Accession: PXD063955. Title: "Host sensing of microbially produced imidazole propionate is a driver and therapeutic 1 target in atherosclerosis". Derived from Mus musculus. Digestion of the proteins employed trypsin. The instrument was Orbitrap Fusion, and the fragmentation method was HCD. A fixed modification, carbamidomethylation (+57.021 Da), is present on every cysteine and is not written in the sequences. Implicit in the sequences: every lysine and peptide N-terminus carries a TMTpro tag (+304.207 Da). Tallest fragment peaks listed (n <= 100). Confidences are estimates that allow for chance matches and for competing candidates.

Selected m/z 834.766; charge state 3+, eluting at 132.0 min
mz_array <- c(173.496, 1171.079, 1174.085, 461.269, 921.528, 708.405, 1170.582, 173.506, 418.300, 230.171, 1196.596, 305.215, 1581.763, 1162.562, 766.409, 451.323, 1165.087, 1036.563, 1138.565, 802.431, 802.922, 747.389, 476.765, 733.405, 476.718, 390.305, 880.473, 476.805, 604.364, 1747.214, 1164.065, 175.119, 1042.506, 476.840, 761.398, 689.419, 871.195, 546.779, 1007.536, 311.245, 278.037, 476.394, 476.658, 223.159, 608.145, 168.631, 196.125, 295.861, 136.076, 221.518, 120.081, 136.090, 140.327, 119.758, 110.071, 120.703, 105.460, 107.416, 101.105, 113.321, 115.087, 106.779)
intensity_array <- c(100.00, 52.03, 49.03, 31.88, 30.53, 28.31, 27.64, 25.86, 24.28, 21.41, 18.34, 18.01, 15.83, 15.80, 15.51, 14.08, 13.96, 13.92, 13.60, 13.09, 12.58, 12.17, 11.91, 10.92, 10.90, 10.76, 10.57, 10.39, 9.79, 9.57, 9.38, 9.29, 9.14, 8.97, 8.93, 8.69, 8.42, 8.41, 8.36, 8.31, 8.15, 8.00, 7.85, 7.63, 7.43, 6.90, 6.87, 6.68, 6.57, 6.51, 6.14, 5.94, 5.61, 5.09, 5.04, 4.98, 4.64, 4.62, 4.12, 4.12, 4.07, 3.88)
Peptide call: IGEEFEEQTVDGRPCK (0.99)
Elemental formula: C95[13C]14H174N24[15N]4O36S
Monoisotopic mass: 2501.2717 Da
Bonds covered: 10 of 15
Taxon: Mus musculus
Order taken from the database: G2-E3, Q8-V10, G12-R13, P14-C15
Assigned peaks: 120.081 -> immonium F, 305.215 -> cleaved tag, 390.305 -> a1, 418.300 -> b1, 451.323 -> y1, 461.269 -> y5^2, 604.364 -> b3, 708.405 -> y3, 733.405 -> b4, 747.389 -> y10^2, 880.473 -> b5, 921.528 -> y5, 1036.563 -> y6, 1138.565 -> b7, 1581.763 -> b11